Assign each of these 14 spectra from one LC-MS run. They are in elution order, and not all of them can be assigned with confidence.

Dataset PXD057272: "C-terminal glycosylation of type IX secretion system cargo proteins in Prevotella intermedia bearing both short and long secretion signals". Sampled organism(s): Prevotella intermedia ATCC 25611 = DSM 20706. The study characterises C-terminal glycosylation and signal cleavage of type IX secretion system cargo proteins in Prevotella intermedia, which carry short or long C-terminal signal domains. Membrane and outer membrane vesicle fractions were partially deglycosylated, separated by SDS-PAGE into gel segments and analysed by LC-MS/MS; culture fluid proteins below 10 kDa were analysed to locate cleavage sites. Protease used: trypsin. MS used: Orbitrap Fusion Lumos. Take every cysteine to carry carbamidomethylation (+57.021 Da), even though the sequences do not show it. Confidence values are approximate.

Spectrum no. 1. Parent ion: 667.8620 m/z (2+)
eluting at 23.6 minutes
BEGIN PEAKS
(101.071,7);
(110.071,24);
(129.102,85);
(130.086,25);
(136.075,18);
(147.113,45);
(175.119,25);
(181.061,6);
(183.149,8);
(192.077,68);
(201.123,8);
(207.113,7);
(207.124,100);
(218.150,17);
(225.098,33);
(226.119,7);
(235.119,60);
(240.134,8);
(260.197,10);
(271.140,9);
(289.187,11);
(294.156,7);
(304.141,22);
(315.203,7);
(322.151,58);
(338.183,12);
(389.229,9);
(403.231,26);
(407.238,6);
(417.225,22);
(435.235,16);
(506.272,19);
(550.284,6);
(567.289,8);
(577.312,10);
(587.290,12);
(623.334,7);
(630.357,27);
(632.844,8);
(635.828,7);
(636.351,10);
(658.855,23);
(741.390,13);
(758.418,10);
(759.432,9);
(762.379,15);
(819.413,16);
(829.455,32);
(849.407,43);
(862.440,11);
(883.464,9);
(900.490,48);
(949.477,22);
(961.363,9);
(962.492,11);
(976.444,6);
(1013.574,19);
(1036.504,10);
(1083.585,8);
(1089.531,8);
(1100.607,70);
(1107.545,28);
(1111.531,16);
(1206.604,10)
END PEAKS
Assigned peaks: 147.113 is y1, 218.150 is y2, 289.187 is y3, 403.231 is y4, 630.357 is y7, 758.418 is y8, 829.455 is y9, 900.490 is y10, 1013.574 is y11, 1100.607 is y12, 235.119 is b2, 322.151 is b3, 435.235 is b4, 506.272 is b5, 577.312 is b6, 819.413 is b9, 129.102 is y1-H2O, 130.086 is y1-NH3, 201.123 is y2-NH3, 741.390 is y8-NH3, 883.464 is y10-NH3, 1083.585 is y12-NH3, 304.141 is b3-H2O, 417.225 is b4-H2O, 550.284 is b12-H2O++, 207.124 is a2, 294.156 is a3, 407.238 is a4, 658.855 is parent-H2O++, 225.098 is HS internal, 271.140 is AAQ internal, 338.183 is HSI internal, 101.071 is Imm-Q, 110.071 is Imm-H
Call: (+26)-AHSIAAQGGINAAK
Estimated probability: 90%
Mods: an acetaldehyde adduct on the N-terminus | Intensity explained: 68% | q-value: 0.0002

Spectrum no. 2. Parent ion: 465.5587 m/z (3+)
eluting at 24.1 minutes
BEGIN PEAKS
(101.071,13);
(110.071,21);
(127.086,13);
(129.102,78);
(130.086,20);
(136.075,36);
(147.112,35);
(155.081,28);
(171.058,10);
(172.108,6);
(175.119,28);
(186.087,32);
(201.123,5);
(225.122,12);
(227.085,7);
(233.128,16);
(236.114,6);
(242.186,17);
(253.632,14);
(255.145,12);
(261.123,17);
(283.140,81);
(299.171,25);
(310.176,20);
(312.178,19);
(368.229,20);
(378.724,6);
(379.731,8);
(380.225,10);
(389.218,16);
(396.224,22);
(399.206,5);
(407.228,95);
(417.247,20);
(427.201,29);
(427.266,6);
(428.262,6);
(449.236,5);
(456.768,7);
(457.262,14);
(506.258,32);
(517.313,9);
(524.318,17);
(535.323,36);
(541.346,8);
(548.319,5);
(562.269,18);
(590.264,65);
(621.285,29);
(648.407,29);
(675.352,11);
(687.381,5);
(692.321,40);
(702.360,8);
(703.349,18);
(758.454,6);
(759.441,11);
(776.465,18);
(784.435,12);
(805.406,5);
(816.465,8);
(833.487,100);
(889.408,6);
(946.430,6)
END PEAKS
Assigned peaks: 175.119 is y1, 312.178 is y2, 449.236 is y3, 225.122 is y3++, 506.258 is y4, 253.632 is y4++, 621.285 is y5, 692.321 is y6, 805.406 is y7, 427.201 is b4, 590.264 is b5, 703.349 is b6, 889.408 is b8, 946.430 is b9, 227.085 is b2-H2O, 399.206 is a4, 562.269 is a5, 675.352 is a6, 110.071 is Imm-H, 136.075 is Imm-Y
Call: M(ox)PS(-h2o)LYIADGHHR
Estimated probability: 70%

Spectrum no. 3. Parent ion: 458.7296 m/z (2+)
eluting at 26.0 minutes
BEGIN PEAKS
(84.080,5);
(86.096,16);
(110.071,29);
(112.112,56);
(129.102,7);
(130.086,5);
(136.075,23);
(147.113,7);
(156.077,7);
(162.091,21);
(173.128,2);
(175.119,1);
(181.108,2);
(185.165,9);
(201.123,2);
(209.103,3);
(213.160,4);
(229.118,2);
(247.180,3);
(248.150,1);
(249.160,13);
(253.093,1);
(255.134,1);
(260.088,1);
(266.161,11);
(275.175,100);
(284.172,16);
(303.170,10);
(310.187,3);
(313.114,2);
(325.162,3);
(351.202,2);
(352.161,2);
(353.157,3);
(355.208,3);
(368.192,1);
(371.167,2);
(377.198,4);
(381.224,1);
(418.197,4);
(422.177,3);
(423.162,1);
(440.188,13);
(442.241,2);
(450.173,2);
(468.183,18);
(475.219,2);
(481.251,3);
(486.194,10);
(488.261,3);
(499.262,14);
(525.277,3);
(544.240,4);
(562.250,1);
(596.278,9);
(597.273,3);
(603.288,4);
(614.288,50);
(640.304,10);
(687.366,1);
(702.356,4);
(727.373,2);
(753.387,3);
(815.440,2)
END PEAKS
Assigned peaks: 147.113 is y1, 284.172 is y2, 355.208 is y3, 442.241 is y4, 499.262 is y5, 614.288 is y6, 727.373 is y7, 303.170 is b2, 418.197 is b3, 475.219 is b4, 562.250 is b5, 129.102 is y1-H2O, 130.086 is y1-NH3, 266.161 is y2-H2O, 481.251 is y5-H2O, 596.278 is y6-H2O, 544.240 is b5-H2O, 162.091 is a1, 275.175 is a2, 181.108 is AH-CO internal, 201.123 is ID-CO internal, 209.103 is AH internal, 229.118 is ID internal, 260.088 is DGS internal, 353.157 is GSAH internal, 84.080 is Imm-K-NH3, 86.096 is Imm-L/I, 110.071 is Imm-H, 136.075 is Imm-Y
Call: (+26)-YIDGSAHK
Estimated probability: 60%

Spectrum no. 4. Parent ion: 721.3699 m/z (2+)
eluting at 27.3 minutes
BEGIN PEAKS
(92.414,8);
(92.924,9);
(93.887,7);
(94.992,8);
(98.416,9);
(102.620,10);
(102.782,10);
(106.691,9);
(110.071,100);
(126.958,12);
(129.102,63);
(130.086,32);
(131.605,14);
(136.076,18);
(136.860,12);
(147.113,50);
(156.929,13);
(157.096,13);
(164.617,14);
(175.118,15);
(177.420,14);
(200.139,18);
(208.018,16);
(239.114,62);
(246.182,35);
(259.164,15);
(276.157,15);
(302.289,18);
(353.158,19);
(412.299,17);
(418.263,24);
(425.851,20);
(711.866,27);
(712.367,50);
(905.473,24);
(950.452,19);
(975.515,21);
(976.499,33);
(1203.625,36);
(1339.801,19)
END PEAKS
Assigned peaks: 147.113 is y1, 246.182 is y2, 418.263 is y4, 976.499 is y10, 1203.625 is y12, 239.114 is b2, 353.158 is b3, 129.102 is y1-H2O, 130.086 is y1-NH3, 712.367 is parent-H2O++, 110.071 is Imm-H
Call: HTNLAGSIDN(deam)ATVK
Estimated probability: 95%
Mods: deamidation on N10 | Elemental formula: C60H100N18O23 | Intensity explained: 54% | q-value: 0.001

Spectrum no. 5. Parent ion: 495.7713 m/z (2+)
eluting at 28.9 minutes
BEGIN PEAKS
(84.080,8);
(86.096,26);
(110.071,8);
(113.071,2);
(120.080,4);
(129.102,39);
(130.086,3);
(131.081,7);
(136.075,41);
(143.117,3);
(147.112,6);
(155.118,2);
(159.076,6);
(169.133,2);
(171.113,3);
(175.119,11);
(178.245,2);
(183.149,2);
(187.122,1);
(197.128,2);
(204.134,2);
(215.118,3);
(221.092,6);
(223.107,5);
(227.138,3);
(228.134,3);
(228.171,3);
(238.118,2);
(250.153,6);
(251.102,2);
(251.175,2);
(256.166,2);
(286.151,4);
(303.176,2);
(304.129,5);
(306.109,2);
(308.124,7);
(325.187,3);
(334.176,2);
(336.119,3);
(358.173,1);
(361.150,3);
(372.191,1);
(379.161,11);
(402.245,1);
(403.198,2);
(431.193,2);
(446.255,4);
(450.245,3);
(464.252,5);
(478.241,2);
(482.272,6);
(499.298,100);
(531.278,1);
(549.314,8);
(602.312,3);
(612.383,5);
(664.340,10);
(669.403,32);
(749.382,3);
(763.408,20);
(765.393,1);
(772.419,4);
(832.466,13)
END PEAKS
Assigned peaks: 175.119 is y1, 303.176 is y2, 402.245 is y3, 499.298 is y4, 250.153 is y4++, 612.383 is y5, 669.403 is y6, 832.466 is y7, 159.076 is b2, 379.161 is b4, 286.151 is y2-NH3, 482.272 is y4-NH3, 304.129 is b3-H2O, 361.150 is b4-H2O, 131.081 is a2, 143.117 is GI-CO internal, 169.133 is PV-CO internal, 171.113 is GI internal, 197.128 is PV internal, 221.092 is YG internal, 223.107 is SY-CO internal, 228.134 is VQ internal, 251.102 is SY internal, 308.124 is SYG internal, 325.187 is PVQ internal, 334.176 is YGI internal, 86.096 is Imm-L/I, 136.075 is Imm-Y
Call: ASYGIPVQR
Estimated probability: 99%
Mods: none | Elemental formula: C44H71N13O13 | Intensity explained: 65% | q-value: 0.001

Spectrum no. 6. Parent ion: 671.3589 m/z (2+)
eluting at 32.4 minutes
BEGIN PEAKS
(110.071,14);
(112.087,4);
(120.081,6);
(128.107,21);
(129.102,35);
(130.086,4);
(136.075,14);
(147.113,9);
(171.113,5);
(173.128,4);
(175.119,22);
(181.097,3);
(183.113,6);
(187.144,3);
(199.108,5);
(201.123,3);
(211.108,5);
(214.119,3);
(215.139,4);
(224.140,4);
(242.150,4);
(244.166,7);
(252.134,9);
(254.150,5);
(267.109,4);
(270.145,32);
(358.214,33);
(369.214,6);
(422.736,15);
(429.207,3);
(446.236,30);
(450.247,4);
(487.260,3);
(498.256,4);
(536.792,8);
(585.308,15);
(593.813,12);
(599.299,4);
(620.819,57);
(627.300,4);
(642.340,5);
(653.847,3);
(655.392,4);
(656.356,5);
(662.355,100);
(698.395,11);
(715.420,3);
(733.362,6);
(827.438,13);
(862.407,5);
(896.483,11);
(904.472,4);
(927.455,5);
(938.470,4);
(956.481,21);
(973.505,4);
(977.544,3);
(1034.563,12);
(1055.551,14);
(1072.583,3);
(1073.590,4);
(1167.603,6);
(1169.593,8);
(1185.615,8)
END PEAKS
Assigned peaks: 175.119 is y1, 446.236 is y4, 715.420 is y6, 358.214 is y6++, 422.736 is y7++, 973.505 is y8, 487.260 is y8++, 1072.583 is y9, 536.792 is y9++, 593.813 is y10++, 270.145 is b2, 369.214 is b3, 498.256 is b4, 627.300 is b5, 896.483 is b7, 1167.603 is b10, 429.207 is y4-NH3, 585.308 is y5-NH3, 698.395 is y6-NH3, 827.438 is y7-NH3, 956.481 is y8-NH3, 1055.551 is y9-NH3, 1169.593 is y10-NH3, 252.134 is b2-H2O, 128.107 is a1, 242.150 is a2, 662.355 is parent-H2O++, 214.119 is NV internal, 112.087 is Imm-R-NH3, 1073.590 is y9 13C
Call: (ac)-LNVEEIRPSSR
Estimated probability: 85%
Mods: acetylation on the N-terminus | Elemental formula: C56H96N18O20 | Intensity explained: 61% | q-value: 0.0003

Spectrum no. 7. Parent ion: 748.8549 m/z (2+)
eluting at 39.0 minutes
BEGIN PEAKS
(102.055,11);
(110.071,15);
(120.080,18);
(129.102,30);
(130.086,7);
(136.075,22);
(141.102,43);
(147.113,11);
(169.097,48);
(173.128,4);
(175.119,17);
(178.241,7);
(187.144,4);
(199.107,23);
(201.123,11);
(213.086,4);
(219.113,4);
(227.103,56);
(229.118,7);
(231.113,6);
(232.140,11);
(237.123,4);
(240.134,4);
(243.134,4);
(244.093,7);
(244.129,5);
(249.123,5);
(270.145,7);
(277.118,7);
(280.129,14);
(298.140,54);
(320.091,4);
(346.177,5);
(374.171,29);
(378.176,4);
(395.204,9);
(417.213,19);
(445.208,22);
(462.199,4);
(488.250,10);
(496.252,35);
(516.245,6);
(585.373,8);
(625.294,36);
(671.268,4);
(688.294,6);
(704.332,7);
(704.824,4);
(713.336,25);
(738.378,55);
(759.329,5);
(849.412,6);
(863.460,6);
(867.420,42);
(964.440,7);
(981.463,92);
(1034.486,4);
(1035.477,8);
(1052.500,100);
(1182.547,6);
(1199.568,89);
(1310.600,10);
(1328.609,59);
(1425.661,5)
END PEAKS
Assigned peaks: 175.119 is y1, 232.140 is y2, 395.204 is y3, 496.252 is y4, 625.294 is y5, 738.378 is y6, 867.420 is y7, 981.463 is y8, 1052.500 is y9, 1199.568 is y10, 1328.609 is y11, 1425.661 is y12, 713.336 is y12++, 169.097 is b2, 298.140 is b3, 445.208 is b4, 516.245 is b5, 759.329 is b7, 378.176 is y3-NH3, 849.412 is y7-H2O, 964.440 is y8-NH3, 1034.486 is y9-H2O, 1035.477 is y9-NH3, 1182.547 is y10-NH3, 1310.600 is y11-H2O, 704.332 is y12-H2O++, 704.824 is y12-NH3++, 280.129 is b3-H2O, 141.102 is a2, 270.145 is a3, 417.213 is a4, 488.250 is a5, 199.107 is PE-CO internal, 219.113 is FA internal, 227.103 is PE internal, 243.134 is EL internal, 244.093 is NE internal, 249.123 is EF-CO internal, 277.118 is EF internal, 374.171 is PEF internal, 462.199 is EFAN internal, 688.294 is PEFANE internal, 102.055 is Imm-E, 120.080 is Imm-F, 136.075 is Imm-Y
Call: APEFANELETYGR
Estimated probability: 99%
Mods: none | Elemental formula: C66H97N17O23 | Intensity explained: 88% | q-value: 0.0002

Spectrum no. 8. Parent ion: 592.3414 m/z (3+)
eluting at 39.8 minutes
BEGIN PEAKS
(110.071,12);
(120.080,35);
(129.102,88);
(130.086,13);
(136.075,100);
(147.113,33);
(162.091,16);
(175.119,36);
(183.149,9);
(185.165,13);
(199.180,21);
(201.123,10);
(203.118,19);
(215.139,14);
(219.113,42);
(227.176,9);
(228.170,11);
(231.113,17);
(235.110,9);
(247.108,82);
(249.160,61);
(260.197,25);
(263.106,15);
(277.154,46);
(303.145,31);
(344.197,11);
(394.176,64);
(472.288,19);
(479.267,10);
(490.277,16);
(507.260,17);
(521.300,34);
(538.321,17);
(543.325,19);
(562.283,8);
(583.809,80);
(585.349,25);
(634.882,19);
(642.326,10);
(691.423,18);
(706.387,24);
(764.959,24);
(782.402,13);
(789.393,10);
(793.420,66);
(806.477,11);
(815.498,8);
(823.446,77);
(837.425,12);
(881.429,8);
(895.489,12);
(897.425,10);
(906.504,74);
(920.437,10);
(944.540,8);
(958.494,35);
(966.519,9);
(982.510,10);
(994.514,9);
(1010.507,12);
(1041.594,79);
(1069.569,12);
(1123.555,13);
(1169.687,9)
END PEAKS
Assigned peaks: 147.113 is y1, 260.197 is y2, 815.498 is y7, 944.540 is y8, 1041.594 is y9, 521.300 is y9++, 1169.687 is y10, 585.349 is y10++, 634.882 is y11++, 691.423 is y12++, 764.959 is y13++, 247.108 is b2, 394.176 is b3, 507.260 is b4, 129.102 is y1-H2O, 130.086 is y1-NH3, 162.091 is a1, 219.113 is a2, 479.267 is a4, 120.080 is Imm-F, 136.075 is Imm-Y
Call: (+26)-YGFIVKPEANKLEIK
Estimated probability: 55%

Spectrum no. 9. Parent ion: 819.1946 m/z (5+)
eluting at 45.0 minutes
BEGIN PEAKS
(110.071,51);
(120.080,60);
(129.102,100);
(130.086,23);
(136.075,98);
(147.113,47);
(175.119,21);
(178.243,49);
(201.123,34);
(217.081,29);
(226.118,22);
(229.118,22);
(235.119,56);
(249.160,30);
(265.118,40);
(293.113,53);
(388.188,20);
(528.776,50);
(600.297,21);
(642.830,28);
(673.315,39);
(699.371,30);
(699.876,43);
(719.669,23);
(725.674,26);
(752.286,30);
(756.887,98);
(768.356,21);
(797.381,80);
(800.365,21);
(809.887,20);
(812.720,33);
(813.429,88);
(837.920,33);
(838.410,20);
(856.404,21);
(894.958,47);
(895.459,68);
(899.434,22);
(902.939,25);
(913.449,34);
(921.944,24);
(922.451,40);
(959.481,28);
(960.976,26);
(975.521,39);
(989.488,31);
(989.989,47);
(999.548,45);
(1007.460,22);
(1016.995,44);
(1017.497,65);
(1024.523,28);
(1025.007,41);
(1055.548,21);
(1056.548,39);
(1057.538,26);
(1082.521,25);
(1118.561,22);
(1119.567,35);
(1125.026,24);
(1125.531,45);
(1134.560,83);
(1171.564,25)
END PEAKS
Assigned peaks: 147.113 is y1, 673.315 is y6, 1056.548 is y9, 528.776 is y9++, 1171.564 is y10, 642.830 is y11++, 699.371 is y12++, 756.887 is y13++, 813.429 is y14++, 894.958 is y15++, 959.481 is y16++, 1016.995 is y17++, 1125.026 is y19++, 235.119 is b2, 752.286 is b7, 921.944 is b17++, 768.356 is b21+++, 129.102 is y1-H2O, 130.086 is y1-NH3, 856.404 is b16-H2O++, 913.449 is b17-NH3++, 110.071 is Imm-H, 136.075 is Imm-Y, 699.876 is y12++ 13C, 895.459 is y15++ 13C, 922.451 is b17++ 13C, 1017.497 is y17++ 13C, 1125.531 is y19++ 13C
Call: HPDTGEDLNGSHKLDLLSEDEYLDILDNRLPEGNEK with an M+1 precursor
Estimated probability: 50%
Close rivals: HPDTGEDLN(deam)GSHKLDLLSEDEYLDILDNRLPEGNEK - 40%
The extra dalton could be deamidation or an isotope peak.

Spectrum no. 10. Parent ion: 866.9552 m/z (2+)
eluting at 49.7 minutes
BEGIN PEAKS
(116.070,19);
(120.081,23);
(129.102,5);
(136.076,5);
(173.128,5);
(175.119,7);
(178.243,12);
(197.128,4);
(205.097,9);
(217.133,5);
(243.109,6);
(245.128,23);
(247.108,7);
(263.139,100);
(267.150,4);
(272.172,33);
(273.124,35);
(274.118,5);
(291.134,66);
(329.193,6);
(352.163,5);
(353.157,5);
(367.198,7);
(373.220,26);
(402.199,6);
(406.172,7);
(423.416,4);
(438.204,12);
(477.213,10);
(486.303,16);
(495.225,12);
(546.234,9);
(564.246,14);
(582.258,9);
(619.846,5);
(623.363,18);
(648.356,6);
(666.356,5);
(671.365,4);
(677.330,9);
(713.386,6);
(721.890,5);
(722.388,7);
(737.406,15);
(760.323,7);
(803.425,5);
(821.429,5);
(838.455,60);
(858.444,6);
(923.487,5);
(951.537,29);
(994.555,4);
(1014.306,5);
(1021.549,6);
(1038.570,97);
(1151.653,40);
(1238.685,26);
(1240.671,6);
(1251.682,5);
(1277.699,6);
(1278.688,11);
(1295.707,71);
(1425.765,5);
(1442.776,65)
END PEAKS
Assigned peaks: 175.119 is y1, 272.172 is y2, 373.220 is y3, 486.303 is y4, 623.363 is y5, 737.406 is y6, 838.455 is y7, 951.537 is y8, 1038.570 is y9, 1151.653 is y10, 1238.685 is y11, 619.846 is y11++, 1295.707 is y12, 648.356 is y12++, 1442.776 is y13, 721.890 is y13++, 291.134 is b2, 438.204 is b3, 495.225 is b4, 582.258 is b5, 821.429 is y7-NH3, 1021.549 is y9-NH3, 1277.699 is y12-H2O, 1278.688 is y12-NH3, 273.124 is b2-H2O, 477.213 is b4-H2O, 564.246 is b5-H2O, 677.330 is b6-H2O, 116.070 is a1, 263.139 is a2, 858.444 is parent-NH3++, 205.097 is FG internal, 352.163 is FFG internal, 353.157 is TNH internal, 120.081 is Imm-F, 722.388 is y13++ 13C
Call: (ac)-TFFGSLSITNHLTPR
Estimated probability: 85%
Mods: acetylation on the N-terminus | Elemental formula: C79H121N21O23 | Intensity explained: 83% | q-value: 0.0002

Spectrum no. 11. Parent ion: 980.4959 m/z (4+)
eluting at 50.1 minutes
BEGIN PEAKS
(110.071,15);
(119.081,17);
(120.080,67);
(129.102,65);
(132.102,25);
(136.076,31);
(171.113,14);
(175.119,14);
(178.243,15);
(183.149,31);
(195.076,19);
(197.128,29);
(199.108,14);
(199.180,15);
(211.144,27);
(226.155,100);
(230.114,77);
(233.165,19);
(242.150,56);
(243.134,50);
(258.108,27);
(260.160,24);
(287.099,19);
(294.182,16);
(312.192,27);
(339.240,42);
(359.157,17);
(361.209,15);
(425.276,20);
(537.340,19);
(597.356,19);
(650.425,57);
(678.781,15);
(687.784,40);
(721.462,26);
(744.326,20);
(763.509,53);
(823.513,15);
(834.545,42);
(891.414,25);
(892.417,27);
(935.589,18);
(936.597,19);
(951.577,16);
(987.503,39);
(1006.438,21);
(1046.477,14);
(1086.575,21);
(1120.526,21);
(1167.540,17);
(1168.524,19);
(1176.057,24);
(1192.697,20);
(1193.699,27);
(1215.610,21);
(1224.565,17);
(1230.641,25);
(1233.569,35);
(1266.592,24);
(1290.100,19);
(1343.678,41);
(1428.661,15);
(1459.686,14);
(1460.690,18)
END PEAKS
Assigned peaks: 132.102 is y1, 260.160 is y2, 361.209 is y3, 1459.686 is y13, 1233.569 is y21++, 1290.100 is y22++, 211.144 is b2, 339.240 is b3, 537.340 is b5, 650.425 is b6, 763.509 is b7, 834.545 is b8, 935.589 is b9, 1192.697 is b11, 242.150 is y2-H2O, 243.134 is y2-NH3, 1167.540 is y20-NH3++, 183.149 is a2, 294.182 is PTL-H2O internal, 312.192 is PTL internal, 359.157 is TQE internal, 425.276 is PTLL internal, 120.080 is Imm-F, 136.076 is Imm-Y, 936.597 is b9 13C, 1193.699 is b11 13C, 1460.690 is y13 13C
Call: LPKPTLLATQEFLDGN(deam)VYWRDPSKDGLENEETQI with an M+1 precursor
Estimated probability: 45%
Close rivals: LPKPTLLATQEFLDGNVYWRDPSKDGLEN(deam)EETQI with an M+1 precursor - 25%; LPKPTLLATQEFLDGNVYWRDPSKDGLENEETQI with an M+2 precursor - 20%
The extra dalton could be deamidation or an isotope peak.

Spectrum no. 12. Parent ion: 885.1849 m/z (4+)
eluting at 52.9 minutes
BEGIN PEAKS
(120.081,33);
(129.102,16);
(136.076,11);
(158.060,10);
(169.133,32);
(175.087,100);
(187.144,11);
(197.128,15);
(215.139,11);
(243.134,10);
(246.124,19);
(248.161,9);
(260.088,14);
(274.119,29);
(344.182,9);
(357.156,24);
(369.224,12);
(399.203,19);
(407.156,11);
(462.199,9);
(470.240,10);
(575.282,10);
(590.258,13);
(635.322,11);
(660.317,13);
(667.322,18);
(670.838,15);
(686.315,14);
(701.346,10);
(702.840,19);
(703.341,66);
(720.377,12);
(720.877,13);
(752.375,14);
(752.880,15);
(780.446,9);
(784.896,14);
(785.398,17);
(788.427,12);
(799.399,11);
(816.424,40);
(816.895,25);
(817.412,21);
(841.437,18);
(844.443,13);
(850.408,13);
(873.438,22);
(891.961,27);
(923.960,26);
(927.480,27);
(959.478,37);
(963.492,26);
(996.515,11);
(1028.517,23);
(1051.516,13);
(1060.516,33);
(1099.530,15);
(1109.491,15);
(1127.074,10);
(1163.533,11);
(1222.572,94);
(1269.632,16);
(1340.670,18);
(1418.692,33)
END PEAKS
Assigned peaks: 248.161 is y2, 1163.533 is y10, 667.322 is y12++, 702.840 is y13++, 752.375 is y14++, 816.895 is y15++, 873.438 is y16++, 923.960 is y17++, 959.478 is y18++, 1060.516 is y19++, 575.282 is b5, 703.341 is b6, 816.424 is b7, 963.492 is b8, 1222.572 is b11, 1418.692 is b13, 129.102 is y1-H2O, 1051.516 is y19-H2O++, 686.315 is b6-NH3, 799.399 is b7-NH3, 788.427 is a7, 169.133 is PV-CO internal, 187.144 is TL-CO internal, 197.128 is PV internal, 215.139 is TL internal, 243.134 is LE internal, 246.124 is W(ox)A-CO internal, 260.088 is SGD internal, 274.119 is W(ox)A internal, 344.182 is TLE internal, 399.203 is PVW(ox) internal, 407.156 is FSGD internal, 462.199 is PSYN internal, 470.240 is PVW(ox)A internal, 590.258 is PSYNQ internal, 120.081 is Imm-F, 136.076 is Imm-Y, 752.880 is y14++ 13C
Call: IPSYNQLFSGDPVW(ox)ATLEVAGLGM(diox)DGRHMVTK
Estimated probability: 40%

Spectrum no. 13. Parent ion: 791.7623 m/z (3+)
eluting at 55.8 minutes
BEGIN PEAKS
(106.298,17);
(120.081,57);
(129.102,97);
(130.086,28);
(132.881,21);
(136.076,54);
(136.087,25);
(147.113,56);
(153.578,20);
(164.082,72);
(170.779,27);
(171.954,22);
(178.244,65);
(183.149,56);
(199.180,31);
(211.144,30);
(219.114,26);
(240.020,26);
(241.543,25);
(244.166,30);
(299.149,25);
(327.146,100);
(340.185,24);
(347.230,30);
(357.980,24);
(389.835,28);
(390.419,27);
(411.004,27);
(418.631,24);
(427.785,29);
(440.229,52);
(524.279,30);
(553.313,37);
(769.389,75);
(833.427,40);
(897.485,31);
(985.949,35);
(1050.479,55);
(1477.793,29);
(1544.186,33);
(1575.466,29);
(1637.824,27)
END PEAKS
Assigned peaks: 147.113 is y1, 347.230 is y3, 164.082 is b1, 327.146 is b2, 440.229 is b3, 553.313 is b4, 769.389 is b6, 897.485 is b7, 833.427 is b14++, 129.102 is y1-H2O, 130.086 is y1-NH3, 136.087 is a1, 299.149 is a2, 183.149 is PL-CO internal, 211.144 is PL internal, 340.185 is PLE internal, 120.081 is Imm-F, 136.076 is Imm-Y
Call: (+26)-HYIITDKPLEDSLNFLTSIK
Estimated probability: 40%

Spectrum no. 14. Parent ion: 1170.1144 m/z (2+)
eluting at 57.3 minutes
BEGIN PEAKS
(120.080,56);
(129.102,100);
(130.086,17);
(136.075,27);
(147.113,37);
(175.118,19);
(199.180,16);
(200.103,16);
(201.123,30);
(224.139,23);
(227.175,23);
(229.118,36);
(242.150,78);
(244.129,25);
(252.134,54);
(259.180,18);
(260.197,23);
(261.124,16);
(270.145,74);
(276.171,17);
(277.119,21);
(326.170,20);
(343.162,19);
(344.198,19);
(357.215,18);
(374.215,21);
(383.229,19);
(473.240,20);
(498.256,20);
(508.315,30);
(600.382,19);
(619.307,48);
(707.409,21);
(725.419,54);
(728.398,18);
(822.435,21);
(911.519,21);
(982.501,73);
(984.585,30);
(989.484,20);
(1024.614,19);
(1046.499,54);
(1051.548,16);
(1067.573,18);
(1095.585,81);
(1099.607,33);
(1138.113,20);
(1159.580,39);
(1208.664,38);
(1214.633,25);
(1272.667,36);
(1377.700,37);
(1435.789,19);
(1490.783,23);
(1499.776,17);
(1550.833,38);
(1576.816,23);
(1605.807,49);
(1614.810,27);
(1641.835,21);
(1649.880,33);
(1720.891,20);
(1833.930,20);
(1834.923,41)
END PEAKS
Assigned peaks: 147.113 is y1, 260.197 is y2, 508.315 is y4, 728.398 is y6, 989.484 is y9, 1046.499 is y10, 1159.580 is y11, 1272.667 is y12, 1614.810 is y15, 270.145 is b2, 383.229 is b3, 498.256 is b4, 725.419 is b6, 1067.573 is b9, 129.102 is y1-H2O, 130.086 is y1-NH3, 982.501 is y10-CH4SO, 1095.585 is y11-CH4SO, 1208.664 is y12-CH4SO, 1435.789 is y14-CH4SO, 252.134 is b2-H2O, 707.409 is b6-H2O, 822.435 is b7-H2O, 242.150 is a2, 1138.113 is parent-CH4SO++, 343.162 is DNL internal, 357.215 is LDK internal, 120.080 is Imm-F, 136.075 is Imm-Y
Call: (ac)-NLLDKVDNLIIGGGM(ox)GYTFIK
Estimated probability: 90%
Mods: acetylation on the N-terminus and oxidation on M15 | Elemental formula: C106H171N25O32S | Intensity explained: 56% | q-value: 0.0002